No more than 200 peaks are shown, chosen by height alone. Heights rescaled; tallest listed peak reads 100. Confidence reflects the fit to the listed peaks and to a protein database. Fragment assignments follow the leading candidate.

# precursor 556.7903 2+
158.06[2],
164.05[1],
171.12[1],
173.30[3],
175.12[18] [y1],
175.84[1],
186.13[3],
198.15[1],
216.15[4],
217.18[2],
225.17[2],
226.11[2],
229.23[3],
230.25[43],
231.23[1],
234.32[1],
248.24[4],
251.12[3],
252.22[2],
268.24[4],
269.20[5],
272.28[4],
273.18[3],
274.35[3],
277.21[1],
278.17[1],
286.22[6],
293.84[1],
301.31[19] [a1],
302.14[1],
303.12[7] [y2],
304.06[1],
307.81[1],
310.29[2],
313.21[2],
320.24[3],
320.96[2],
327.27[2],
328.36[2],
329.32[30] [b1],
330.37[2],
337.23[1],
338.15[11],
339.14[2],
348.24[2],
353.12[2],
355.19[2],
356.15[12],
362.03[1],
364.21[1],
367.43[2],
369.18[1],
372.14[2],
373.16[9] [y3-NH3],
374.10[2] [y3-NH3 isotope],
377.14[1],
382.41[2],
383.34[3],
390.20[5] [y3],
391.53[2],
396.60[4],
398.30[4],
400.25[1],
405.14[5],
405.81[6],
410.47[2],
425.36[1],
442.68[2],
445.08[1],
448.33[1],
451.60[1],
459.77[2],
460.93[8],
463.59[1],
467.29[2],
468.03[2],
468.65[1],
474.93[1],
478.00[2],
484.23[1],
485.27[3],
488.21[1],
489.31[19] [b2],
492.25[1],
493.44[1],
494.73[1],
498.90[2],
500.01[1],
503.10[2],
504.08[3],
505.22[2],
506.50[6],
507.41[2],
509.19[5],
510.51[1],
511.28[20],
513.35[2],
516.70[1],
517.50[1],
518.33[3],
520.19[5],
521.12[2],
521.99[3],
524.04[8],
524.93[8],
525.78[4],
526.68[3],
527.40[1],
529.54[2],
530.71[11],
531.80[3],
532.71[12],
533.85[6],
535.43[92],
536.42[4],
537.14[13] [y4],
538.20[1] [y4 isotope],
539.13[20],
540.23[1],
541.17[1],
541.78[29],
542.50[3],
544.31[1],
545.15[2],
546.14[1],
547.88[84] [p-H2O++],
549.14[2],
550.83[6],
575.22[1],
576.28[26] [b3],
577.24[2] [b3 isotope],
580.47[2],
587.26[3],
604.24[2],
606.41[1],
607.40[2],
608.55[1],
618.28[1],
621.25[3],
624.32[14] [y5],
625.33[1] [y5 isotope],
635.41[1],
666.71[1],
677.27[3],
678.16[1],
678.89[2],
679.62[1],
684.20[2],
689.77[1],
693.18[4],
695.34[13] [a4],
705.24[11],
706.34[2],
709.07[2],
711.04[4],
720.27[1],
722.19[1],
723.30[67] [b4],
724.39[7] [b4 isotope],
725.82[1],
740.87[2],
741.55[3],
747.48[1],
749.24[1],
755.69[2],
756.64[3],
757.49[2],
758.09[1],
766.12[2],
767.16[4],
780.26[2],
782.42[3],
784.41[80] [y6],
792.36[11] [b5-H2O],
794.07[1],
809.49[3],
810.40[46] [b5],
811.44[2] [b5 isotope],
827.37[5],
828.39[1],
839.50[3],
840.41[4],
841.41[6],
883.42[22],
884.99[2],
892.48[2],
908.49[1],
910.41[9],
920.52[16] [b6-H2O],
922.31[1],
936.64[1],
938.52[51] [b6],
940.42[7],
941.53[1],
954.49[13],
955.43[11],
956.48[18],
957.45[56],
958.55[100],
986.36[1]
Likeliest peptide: [+229.1629]-VC[+57.0215]SFSQR
Confidence: 0.99
Precursor error: +1.2 ppm
Backbone bonds with an ion: 6 of 6
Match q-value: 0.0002
Precursor neutral mass: 1111.566 Da
Residues whose order the peaks leave open: none

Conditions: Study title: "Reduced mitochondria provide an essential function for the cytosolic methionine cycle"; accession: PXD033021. The origin of the sample is Paratrimastix pyriformis. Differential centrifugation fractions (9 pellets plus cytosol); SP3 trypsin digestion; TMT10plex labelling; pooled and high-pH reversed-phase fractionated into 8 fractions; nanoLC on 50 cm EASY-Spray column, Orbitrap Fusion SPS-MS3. Recorded for this sample: material: cells; tmt channels: differential centrifugation subcellular fractions (LOPIT). The sample was digested using trypsin. Fragmentation was carried out by CID, with Orbitrap Fusion as the instrument. Fragment tolerance: 0.5 m/z.